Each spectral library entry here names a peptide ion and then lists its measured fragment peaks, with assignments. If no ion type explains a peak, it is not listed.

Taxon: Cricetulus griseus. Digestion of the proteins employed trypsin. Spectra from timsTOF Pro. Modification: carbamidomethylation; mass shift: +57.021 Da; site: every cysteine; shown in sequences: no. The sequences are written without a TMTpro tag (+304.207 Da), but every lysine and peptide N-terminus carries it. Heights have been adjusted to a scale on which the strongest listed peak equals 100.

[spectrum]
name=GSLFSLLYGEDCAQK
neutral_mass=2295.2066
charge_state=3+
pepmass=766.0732
m/z|Rel. Int.|annotation
120.082|76|immonium F
136.077|100|immonium Y
305.212|3|tag ion
449.269|11|b2
451.319|34|y1
465.163|8|internal YGED
534.359|4|a3
561.364|6|y2-H2O
562.349|59|b3
579.373|40|y2
650.414|30|y3
681.424|7|a4
709.416|31|b4
778.436|77|b5-H2O
796.449|89|b5
810.443|13|y4
881.535|12|a6
891.520|29|b6-H2O
909.536|68|b6
925.465|17|y5
1022.623|27|b7
1111.538|12|y7
1274.600|5|y8
Certainty: 0.99